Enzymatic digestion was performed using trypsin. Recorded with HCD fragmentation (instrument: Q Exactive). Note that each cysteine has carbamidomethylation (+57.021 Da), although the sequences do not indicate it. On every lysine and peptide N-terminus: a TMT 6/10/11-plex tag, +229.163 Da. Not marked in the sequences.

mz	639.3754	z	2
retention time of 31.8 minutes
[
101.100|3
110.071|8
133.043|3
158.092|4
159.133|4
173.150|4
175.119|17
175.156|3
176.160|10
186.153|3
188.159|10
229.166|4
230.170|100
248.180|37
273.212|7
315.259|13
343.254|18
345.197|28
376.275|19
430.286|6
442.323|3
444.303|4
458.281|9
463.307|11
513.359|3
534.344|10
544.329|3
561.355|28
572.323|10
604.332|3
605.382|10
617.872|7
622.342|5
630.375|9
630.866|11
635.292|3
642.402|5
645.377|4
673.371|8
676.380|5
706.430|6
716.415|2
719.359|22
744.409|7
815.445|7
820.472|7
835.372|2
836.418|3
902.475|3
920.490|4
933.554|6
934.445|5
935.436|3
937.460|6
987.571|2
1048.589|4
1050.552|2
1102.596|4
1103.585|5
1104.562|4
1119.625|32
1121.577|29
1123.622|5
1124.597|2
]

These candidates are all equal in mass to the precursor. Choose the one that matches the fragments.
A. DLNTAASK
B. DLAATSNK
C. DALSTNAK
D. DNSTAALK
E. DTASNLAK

A, peptide DLNTAASK. b and y ion matches: 14 for A, 6 for B, 5 for C, 4 for D and 4 for E.

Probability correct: 0.99
Fragment ions:
ion	m/z
cleaved tag	230.170
b1+	345.197
y1+	376.275
a2+	430.286
b2+	458.281
y2+	463.307
y3+	534.344
a3+	544.329
b3+	572.323
y4+	605.382
precursor-H2O++	630.375
precursor-NH3++	630.866
a4+	645.377
b4+	673.371
y5+	706.430
a5+	716.415
b5+	744.409
b6+	815.445
y6+	820.472
b7+	902.475
y7+	933.554
Probably mixed in: IVAECNSVR, charge 2, m/z 638.85; its peaks: y1+ 175.119, b2+ 442.323, b3+ 513.359, y5+ 635.292, b4+ 642.402, y7+ 835.372, y8+ 934.445